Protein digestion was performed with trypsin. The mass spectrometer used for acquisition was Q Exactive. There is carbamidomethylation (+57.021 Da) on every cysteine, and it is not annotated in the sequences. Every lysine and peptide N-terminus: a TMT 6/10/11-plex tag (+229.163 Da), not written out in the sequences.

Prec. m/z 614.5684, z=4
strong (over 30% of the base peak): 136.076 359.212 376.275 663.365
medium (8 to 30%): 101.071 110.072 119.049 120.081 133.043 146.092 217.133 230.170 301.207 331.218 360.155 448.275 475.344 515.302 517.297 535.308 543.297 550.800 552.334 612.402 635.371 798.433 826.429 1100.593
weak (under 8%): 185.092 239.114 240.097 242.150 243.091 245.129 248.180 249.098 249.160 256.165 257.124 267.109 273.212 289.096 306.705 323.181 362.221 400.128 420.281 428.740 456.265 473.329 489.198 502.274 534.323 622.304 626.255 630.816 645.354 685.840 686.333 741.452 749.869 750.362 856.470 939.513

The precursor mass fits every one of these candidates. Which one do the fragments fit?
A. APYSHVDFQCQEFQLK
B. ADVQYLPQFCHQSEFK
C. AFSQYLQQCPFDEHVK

Candidate C: AFSQYLQQCPFDEHVK. Compare the matched b and y ions: 2 for A, 3 for B and 17 for C.

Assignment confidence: 99%
Fragment ions:
imm Y	136.076
b4	663.365
y1	376.275
tag ion	230.170
y2	475.344
b5	826.429
imm H	110.072
y7²⁺	550.800
imm Q	101.071
b3	535.308
imm C(cam)	133.043
y3	612.402
b2	448.275
imm F	120.081
b1	301.207
internal-PFD	360.155
a4	635.371
y7	1100.593
a5	798.433
internal-PF-CO	217.133
b3-H2O	517.297
y10-NH3²⁺	750.362
y4	741.452
internal-EH-CO	239.114
y9-NH3²⁺	686.333
y8²⁺	630.816
y5	856.470
b4-H2O	645.354
y3²⁺	306.705
internal-QQ	257.124
internal-LQ	242.150
b6	939.513
y6²⁺	502.274
y8-NH3²⁺	622.304
internal-PFDE	489.198
y5²⁺	428.740
a1	273.212
internal-EH	267.109
internal-PFDEH	626.255
internal-EH-H2O	249.098
y4-H2O²⁺	362.221
internal-PF	245.129
y10-H2O²⁺	749.869
y9-H2O²⁺	685.840
internal-QC	289.096
a2	420.281